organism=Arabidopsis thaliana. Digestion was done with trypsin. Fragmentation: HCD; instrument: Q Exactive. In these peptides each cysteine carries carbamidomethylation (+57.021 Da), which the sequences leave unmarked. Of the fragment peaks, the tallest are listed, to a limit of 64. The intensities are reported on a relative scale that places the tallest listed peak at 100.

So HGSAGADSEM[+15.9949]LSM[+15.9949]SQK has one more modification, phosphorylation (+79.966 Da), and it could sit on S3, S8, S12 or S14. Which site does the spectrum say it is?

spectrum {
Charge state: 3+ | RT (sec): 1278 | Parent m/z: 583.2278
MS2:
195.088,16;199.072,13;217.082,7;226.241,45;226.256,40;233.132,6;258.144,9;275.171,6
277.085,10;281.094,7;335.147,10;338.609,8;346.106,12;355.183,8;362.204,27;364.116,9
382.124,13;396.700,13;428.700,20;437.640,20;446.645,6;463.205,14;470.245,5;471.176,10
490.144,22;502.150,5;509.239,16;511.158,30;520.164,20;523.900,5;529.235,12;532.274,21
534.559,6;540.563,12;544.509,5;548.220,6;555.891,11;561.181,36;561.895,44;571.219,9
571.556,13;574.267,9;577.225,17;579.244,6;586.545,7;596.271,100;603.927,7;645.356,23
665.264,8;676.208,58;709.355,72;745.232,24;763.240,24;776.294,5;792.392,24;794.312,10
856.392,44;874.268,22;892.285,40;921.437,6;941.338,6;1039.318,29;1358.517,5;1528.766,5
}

site: S3 | peptide: HGS[+79.9663]AGADSEM[+15.9949]LSM[+15.9949]SQK. b5 at 490.144, b6 at 561.181 and b7 at 676.208: consistent with S3, not with S8. y5 at 596.271, b7 at 676.208 and y6 at 709.355 can be matched with the modification on S3, but not with it on S12. Agreement with y5 at 596.271, b7 at 676.208 and y6 at 709.355 is found for S3 but not for S14.

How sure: secure
Peaks accounted for: 195.088 is b2; 199.072 is internal-SE-H2O; 217.082 is internal-SE; 258.144 is y2-NH3; 275.171 is y2; 277.085 is internal-EM[+15.9949]; 281.094 is b6++; 335.147 is b4-H3PO4; 338.609 is b7++; 346.106 is internal-SEM[+15.9949]-H2O; 355.183 is y6++; 362.204 is y3; 364.116 is internal-SEM[+15.9949]; 382.124 is b8++; 396.700 is y7-CH4SO++; 428.700 is y7++; 437.640 is b9-H2O++; 446.645 is b9++; 463.205 is b6-H3PO4; 471.176 is b10-H3PO4++; 490.144 is b5; 509.239 is y4; 511.158 is b10-H2O++; 520.164 is b10++; 532.274 is y5-CH4SO; 561.181 is b6; 561.895 is precursor-CH4SO+++; 577.225 is precursor-H2O+++; 579.244 is y5-NH3; 596.271 is y5; 645.356 is y6-CH4SO; 665.264 is b8-H3PO4; 676.208 is b7; 709.355 is y6; 745.232 is b8-H2O; 763.240 is b8; 792.392 is y7-CH4SO; 794.312 is b9-H3PO4; 856.392 is y7; 874.268 is b9-H2O; 892.285 is b9; 921.437 is y8-CH4SO; 941.338 is b10-H3PO4; 1039.318 is b10